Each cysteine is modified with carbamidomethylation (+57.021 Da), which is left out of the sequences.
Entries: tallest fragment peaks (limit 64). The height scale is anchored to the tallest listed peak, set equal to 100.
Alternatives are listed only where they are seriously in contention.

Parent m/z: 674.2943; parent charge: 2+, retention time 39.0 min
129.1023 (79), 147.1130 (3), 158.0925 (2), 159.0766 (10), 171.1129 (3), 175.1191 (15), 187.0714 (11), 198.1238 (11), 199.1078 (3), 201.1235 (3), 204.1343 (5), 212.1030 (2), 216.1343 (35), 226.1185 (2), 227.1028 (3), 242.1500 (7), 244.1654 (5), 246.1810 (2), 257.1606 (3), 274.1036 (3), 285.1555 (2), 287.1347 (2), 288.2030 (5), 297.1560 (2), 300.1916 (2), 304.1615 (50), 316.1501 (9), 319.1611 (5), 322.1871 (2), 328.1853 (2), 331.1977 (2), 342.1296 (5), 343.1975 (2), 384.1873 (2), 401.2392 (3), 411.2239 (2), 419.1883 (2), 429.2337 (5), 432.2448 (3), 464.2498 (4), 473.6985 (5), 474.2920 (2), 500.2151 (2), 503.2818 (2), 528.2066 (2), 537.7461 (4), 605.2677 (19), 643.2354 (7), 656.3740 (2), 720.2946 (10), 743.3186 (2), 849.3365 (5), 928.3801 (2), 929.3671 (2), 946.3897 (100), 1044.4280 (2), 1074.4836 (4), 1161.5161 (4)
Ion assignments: 158.0925 = y1-NH3; 159.0766 = a2; 175.1191 = y1; 187.0714 = b2; 198.1238 = internal-SK-H2O; 199.1078 = internal-PE-CO; 216.1343 = internal-SK; 227.1028 = internal-PE; 274.1036 = b3; 287.1347 = y2-NH3; 304.1615 = y2; 342.1296 = internal-PED; 384.1873 = b4-H2O; 419.1883 = y3; 473.6985 = y7^2+; 528.2066 = internal-PEDW; 537.7461 = y8^2+; 605.2677 = y4; 643.2354 = internal-PEDWD; 720.2946 = y5; 743.3186 = b7; 849.3365 = y6; 928.3801 = y7-H2O; 929.3671 = y7-NH3; 946.3897 = y7; 1044.4280 = b9; 1074.4836 = y8; 1161.5161 = y9
Peptide candidates:
#1 DASKPEDWDER, probability 99%
PTMs: none
Chemical formula: C56H82N16O23
Precursor error: +0.1 ppm
Matched intensity: 65%
Bond coverage: 9 of 10
Source protein: Calreticulin (CALR, P27797)
Residues: 212-222
Taxon: Homo sapiens
Precursor neutral mass: 1346.574 Da

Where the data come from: This one is from Homo sapiens. Conditions of this sample: clinical group: histologically normal; time: fetal; material: placenta; extract: basic reversed-phase peptide fractionation; method: basic reversed-phase fractionation, LTQ Orbitrap Elite; fraction: 22. The data were collected using HCD fragmentation.